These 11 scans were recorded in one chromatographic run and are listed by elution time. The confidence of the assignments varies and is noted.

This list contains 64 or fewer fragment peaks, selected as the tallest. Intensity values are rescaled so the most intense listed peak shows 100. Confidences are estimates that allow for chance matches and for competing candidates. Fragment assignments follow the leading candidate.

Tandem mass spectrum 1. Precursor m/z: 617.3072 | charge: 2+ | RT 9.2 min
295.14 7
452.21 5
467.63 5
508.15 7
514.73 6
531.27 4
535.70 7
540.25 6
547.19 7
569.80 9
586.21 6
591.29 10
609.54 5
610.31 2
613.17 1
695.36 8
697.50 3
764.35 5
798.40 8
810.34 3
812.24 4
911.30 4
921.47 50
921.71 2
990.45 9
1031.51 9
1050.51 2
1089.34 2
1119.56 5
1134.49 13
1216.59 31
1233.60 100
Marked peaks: y6 (695.36), y8 +PE (921.47), b7 (764.35), b9 +PE (990.45), y9-H2O (1031.51), b3-H2O (295.14), int QPEP (452.21)
Rank 1: PSQPEPQPEPK
Est. probability: 0.70

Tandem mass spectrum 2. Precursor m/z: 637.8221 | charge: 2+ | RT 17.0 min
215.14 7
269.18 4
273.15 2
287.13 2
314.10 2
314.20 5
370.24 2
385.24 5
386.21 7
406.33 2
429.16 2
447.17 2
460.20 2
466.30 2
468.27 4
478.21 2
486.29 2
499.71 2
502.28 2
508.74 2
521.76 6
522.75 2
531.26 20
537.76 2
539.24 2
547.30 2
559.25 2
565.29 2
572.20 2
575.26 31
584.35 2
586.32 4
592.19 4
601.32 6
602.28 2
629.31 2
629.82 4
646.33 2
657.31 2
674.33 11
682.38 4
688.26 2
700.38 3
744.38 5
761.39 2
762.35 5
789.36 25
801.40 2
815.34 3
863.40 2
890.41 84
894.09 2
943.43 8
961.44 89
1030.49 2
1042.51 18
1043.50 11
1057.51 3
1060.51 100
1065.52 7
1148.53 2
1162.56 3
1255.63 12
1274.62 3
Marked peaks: y4 (478.21), y5 +P (575.26), y6 +V (674.33), y7 +D (789.36), y8 +T (890.41), y9 +A (961.44), y10 +V (1060.51), b2 +TI (215.14), b3 +V (314.20), b4 +A (385.24), b5 +T (486.29), b6 +D (601.32), b7 +V (700.38), y4-H2O (460.20), y6-NH3 (657.31), y9-H2O (943.43), y10-H2O (1042.51), y10-NH3 (1043.50), y10-H2O++ (521.76), b5-H2O (468.27), b7-H2O (682.38), p-NH3++ (629.31), int PESD (429.16)
Rank 1: TIVATDVPESDK
Est. probability: 0.99

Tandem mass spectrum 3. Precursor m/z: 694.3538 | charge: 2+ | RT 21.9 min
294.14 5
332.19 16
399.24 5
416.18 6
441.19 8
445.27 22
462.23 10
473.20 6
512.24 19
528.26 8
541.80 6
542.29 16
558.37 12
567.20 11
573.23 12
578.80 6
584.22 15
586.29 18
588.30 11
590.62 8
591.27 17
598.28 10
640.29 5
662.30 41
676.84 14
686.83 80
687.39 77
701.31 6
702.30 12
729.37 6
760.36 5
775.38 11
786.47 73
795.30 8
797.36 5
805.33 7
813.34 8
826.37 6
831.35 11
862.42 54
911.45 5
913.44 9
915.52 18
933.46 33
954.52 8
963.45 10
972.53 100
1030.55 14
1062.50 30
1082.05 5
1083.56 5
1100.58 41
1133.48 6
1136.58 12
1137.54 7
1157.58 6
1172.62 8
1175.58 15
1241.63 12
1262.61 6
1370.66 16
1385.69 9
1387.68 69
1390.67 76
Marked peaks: y3 +NAK (332.19), y4 +L (445.27), y6 +EI (687.39), y7 +V (786.47), y8 +E (915.52), y9 +G (972.53), y10 +Q (1100.58), b4 (416.18), b5 +G (473.20), b7 +EV (701.31), y9-H2O (954.52), y10-NH3 (1083.56), y10-H2O++ (541.80), y10-NH3++ (542.29), y12-NH3 (1241.63), b6-H2O (584.22)
Rank 1: ESAQGEVEILNAK
Est. probability: 0.99

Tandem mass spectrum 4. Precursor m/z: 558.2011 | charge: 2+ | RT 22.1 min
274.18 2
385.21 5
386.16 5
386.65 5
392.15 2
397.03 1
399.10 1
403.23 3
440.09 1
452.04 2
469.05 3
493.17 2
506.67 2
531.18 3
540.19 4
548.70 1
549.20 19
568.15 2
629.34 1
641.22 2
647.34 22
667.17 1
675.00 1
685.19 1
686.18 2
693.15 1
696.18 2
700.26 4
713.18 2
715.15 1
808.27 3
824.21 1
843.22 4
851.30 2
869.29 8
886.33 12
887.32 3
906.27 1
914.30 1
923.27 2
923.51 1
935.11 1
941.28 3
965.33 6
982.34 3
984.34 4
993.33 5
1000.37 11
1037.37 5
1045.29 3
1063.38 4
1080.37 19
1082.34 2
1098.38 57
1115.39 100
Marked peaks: y3 +EVR (403.23), y5 +PF (647.34), y7 +D(fe)A (886.33), y8 +N (1000.37), b4 (469.05), b6 +PF (713.18), b8 +EV (941.28), y3-H2O (385.21), y5-H2O (629.34), y7-NH3 (869.29), y8-H2O (982.34), b7-H2O (824.21), b8-H2O (923.27), p-H2O++ (549.20), p (1115.39)
Rank 1: DNDAPFEVR and an iron(III) ion in place of three protons (+52.911 Da), position not fixed by the fragments
Est. probability: 0.90

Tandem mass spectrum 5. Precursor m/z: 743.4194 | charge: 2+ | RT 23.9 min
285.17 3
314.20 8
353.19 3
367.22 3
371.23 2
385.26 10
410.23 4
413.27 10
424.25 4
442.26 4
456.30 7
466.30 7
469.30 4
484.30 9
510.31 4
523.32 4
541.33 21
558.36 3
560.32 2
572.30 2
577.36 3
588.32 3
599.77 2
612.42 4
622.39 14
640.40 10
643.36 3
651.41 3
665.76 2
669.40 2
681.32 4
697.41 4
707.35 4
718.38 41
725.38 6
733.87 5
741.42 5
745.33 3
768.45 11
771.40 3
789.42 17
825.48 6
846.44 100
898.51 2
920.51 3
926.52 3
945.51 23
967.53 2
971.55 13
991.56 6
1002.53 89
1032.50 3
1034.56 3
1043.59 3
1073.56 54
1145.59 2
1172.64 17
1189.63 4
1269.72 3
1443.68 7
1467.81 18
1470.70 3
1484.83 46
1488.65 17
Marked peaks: y6 (560.32), y8 +GT (718.38), y9 +A (789.42), y10 +G (846.44), y11 +V (945.51), y12 +G (1002.53), y13 +A (1073.56), y14 +V (1172.64), y15++ +I (643.36), b3 +VTI (314.20), b4 +V (413.27), b5 +A (484.30), b6 +G (541.33), b7 +V (640.40), b8 +G (697.41), b9 +A (768.45), b10 +G (825.48), b11 +T (926.52), y9-H2O (771.40), b5-H2O (466.30), b6-H2O (523.32), b7-H2O (622.39)
Rank 1: VTIVAGVGAGTGASVAR
Est. probability: 0.99

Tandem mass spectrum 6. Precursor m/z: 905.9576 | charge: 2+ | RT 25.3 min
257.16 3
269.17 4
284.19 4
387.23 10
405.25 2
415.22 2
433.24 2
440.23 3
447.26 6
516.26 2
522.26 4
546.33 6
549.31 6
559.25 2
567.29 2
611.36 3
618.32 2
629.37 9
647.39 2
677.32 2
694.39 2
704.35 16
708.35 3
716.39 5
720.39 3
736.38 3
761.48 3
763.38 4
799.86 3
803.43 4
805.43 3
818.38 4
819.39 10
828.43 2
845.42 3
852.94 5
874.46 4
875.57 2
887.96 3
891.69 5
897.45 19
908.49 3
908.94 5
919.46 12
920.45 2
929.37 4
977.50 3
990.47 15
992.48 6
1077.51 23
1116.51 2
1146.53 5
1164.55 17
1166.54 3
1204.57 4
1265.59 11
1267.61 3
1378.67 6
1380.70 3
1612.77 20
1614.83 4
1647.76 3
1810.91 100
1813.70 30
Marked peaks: y6 (704.35), y8 +TN (919.46), y9 +A (990.47), y10 +S (1077.51), y11 +S (1164.55), y12 +T (1265.59), y13 +I (1378.67), y14++ +F (763.38), y15 +S (1612.77), b4 (433.24), b5 +I (546.33), y2-H2O (257.16), y11-H2O (1146.53), b6-H2O (629.37), b7-H2O (716.39), b8-H2O (803.43), b9-H2O (874.46), b16-NH3 (1647.76), a4 (405.25), p-NH3++ (897.45), p (1810.91), int VSFI (447.26)
Rank 1: VVSFITSSATNSNDIQK
Est. probability: 0.99

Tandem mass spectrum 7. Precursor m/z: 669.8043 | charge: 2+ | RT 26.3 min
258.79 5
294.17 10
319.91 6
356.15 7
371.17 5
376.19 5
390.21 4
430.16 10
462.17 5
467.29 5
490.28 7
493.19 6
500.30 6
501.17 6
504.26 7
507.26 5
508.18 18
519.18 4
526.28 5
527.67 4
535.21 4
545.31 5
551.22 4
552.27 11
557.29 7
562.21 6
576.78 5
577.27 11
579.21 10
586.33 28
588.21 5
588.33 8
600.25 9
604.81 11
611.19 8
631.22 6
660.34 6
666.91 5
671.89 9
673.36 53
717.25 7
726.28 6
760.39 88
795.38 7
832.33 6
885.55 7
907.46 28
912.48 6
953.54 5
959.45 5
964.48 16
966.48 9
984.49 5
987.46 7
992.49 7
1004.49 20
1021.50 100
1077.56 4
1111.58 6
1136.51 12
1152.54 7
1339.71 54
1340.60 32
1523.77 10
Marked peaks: y3 +SNR (376.19), y5 +PL (586.33), y6 +S (673.36), y7 +S (760.39), y8 +F (907.46), y9 +G (964.48), y10 +G (1021.50), y11 +M (1152.54), y11++ (576.78), b6 (579.21), b9-H2O (832.33), a6 (551.22)
Rank 1: ADMGGFSSPLSNR
Est. probability: 0.99

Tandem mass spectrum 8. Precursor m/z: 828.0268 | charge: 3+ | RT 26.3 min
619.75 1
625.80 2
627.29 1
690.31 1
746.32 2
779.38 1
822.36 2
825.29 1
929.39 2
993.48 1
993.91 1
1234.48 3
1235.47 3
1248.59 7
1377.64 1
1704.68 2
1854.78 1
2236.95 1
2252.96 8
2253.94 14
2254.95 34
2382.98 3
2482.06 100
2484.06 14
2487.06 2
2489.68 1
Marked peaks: y7 (779.38), y9 +DV (993.48), y12 +PSA (1248.59), y13 +E (1377.64), y22 (2253.94), y23 +E (2382.98), b12 (1234.48), y22-NH3 (2236.95), p-NH3+++ (822.36), p (2482.06), b12 iso1 (1235.47), y22 iso1 (2254.95)
Rank 1: VEPTAEAAPSVEPSADVVSEESTK and an iron(III) ion in place of three protons (+52.911 Da), position not fixed by the fragments
Est. probability: 0.40

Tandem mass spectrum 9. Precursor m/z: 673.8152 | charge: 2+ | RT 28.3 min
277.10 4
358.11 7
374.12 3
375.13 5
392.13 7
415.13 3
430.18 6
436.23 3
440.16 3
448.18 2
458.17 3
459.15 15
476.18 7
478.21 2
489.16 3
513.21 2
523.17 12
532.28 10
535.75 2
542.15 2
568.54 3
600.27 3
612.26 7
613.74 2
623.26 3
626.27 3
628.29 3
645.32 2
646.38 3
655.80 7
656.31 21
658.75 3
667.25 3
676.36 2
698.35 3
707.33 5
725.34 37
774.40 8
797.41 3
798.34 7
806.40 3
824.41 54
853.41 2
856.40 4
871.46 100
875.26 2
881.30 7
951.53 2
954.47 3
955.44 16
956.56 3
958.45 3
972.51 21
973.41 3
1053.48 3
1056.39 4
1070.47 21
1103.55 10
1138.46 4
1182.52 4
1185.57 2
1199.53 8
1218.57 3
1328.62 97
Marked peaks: y4 (532.28), y6 +EL (774.40), y7 +P (871.46), y7++ (436.23), y8 +T (972.51), y9 +M (1103.55), y10 +D (1218.57), b3 +QDM (375.13), b4 +T (476.18), b4-H2O (458.17), b4-NH3 (459.15), b7-NH3 (798.34), b10-H2O (1182.52), a4 (448.18)
Rank 1: QDMTPELWQAK
Est. probability: 0.99

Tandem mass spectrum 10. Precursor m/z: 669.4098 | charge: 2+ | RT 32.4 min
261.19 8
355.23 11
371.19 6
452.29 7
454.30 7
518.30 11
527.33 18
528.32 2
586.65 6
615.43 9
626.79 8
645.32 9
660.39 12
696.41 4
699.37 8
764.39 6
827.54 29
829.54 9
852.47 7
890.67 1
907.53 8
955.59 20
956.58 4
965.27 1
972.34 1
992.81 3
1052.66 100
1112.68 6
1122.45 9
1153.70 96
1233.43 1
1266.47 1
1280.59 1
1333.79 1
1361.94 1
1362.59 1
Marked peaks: y7 (827.54), y8 +Q (955.59), y9 +P (1052.66), y10 +T (1153.70), b8 (852.47), y9-NH3++ (518.30), int VQLL (454.30)
Rank 1: AITPQNVQLLLK
Est. probability: 0.85

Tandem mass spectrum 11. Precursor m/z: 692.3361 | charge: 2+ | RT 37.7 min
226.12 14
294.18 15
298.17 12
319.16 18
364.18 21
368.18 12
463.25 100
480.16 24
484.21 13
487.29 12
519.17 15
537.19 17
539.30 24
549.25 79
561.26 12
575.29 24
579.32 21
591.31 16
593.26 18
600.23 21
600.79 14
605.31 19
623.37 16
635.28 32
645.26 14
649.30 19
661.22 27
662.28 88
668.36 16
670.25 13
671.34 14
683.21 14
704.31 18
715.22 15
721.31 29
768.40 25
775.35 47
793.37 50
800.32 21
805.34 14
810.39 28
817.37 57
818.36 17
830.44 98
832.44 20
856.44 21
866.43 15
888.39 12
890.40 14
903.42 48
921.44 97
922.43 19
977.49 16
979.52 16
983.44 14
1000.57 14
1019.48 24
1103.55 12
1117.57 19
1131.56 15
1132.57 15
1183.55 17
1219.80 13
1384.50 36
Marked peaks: y4 (463.25), y5 +Q (591.31), y10 (1183.55), b7 (793.37), b8 +Q (921.44), b10 +PI (1131.56), b6-H2O (662.28), b7-H2O (775.35), b8-H2O (903.42), int SYI (364.18), b10 iso1 (1132.57)
Rank 1: TVNDSYIQPISF
Est. probability: 0.70

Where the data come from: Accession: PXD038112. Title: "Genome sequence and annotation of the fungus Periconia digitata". Sample: Periconia digitata. Conditions of this sample: strain: Y3 (CNCM I-4278); material: mycelium. Enzyme used for proteolysis: trypsin. Tandem mass spectra were obtained on timsTOF Pro.